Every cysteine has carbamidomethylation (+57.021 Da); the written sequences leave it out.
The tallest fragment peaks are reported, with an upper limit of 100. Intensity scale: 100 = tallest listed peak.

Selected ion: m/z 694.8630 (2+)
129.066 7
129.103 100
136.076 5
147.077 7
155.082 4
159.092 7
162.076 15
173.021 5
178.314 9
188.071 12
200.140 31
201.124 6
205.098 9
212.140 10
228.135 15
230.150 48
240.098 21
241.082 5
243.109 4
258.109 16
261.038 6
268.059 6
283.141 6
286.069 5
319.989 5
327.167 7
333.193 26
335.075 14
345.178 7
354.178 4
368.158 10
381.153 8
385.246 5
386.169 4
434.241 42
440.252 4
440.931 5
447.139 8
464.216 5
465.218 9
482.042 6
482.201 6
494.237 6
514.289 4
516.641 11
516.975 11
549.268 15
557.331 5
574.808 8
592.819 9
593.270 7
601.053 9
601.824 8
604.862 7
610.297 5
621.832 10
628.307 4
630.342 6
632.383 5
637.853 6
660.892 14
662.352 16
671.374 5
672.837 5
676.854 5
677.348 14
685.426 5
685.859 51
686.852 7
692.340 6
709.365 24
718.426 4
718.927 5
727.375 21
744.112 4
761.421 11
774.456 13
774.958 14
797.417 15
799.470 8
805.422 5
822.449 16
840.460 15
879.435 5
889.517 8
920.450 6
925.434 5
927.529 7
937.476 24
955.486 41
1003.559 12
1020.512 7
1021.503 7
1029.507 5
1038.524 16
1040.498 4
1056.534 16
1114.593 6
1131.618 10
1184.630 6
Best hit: EQQNKVLDTKW
Posterior probability: 99%
Other possibilities: none
PTMs: none; Calculated monoisotopic mass: 1387.7096 Da; Mass error: +1.3 ppm; Cleavages seen: 10 of 10; Stretches of unproven order: none
Annotation:
159.092 immonium W
205.098 y1+
212.140 int TK-H2O
230.150 int TK
240.098 b2-H2O+
241.082 b2-NH3+
243.109 int QN
258.109 b2+
327.167 int DTK-H2O
333.193 y2+
345.178 int DTK
368.158 b3-H2O+
386.169 b3+
434.241 y3+
482.201 b4-H2O+
549.268 y4+
592.819 b10++
610.297 b5-H2O+
621.832 y10-NH3++
628.307 b5+
630.342 y10++
662.352 y5+
685.859 precursor-H2O++
709.365 b6-H2O+
727.375 b6+
761.421 y6+
822.449 b7-H2O+
840.460 b7+
889.517 y7+
937.476 b8-H2O+
955.486 b8+
1003.559 y8+
1038.524 b9-H2O+
1056.534 b9+
1114.593 y9-NH3+
1131.618 y9+
1184.630 b10+

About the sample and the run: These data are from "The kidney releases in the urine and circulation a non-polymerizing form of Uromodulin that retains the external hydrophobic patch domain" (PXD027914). Species: Homo sapiens. Conditions of this sample: method: Orbitrap Fusion Lumos, chymotrypsin digest, EThcD. The protease here was chymotrypsin. The fragmentation method was HCD.